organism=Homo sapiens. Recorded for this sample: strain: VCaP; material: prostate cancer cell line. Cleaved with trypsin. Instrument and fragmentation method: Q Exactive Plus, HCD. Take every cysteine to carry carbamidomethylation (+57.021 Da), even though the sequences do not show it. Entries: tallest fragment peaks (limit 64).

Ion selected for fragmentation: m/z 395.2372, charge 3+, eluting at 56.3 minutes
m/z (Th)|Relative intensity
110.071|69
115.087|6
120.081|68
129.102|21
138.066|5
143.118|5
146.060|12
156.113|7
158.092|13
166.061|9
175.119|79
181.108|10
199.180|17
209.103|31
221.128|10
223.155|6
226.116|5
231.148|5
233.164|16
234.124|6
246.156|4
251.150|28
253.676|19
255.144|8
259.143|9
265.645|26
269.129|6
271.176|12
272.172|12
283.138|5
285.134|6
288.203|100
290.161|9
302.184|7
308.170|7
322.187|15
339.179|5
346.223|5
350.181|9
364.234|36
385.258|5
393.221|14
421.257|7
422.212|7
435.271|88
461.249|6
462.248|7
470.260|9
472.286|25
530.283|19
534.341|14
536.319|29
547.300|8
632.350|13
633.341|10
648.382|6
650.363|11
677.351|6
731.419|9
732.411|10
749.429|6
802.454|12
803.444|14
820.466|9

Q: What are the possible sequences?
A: LLHAVNTFLR (98%)

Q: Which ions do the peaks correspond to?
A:
* 110.071 = H immonium
* 120.081 = F immonium
* 158.092 = y1-NH3
* 175.119 = y1
* 181.108 = int. HA-CO
* 199.180 = a2
* 209.103 = int. HA
* 223.155 = int. LH-CO
* 251.150 = int. LH
* 271.176 = y2-NH3
* 288.203 = y2
* 308.170 = int. HAV
* 322.187 = int. LHA
* 346.223 = b3-H2O
* 364.234 = b3
* 421.257 = int. LHAV
* 422.212 = int. HAVN
* 435.271 = b4
* 470.260 = y8-H2O²⁺
* 534.341 = b5
* 536.319 = y4
* 632.350 = y5-H2O
* 633.341 = y5-NH3
* 648.382 = b6
* 650.363 = y5
* 731.419 = b7-H2O
* 749.429 = b7
* 802.454 = y7-H2O
* 803.444 = y7-NH3
* 820.466 = y7

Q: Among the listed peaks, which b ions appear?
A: b3, b4, b5, b6 and b7.

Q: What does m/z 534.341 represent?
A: m/z 534.341 is labelled b5, which refers to the first 5 residues (LLHAV), charge 1+.

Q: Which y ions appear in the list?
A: y1, y2, y4, y5 and y7.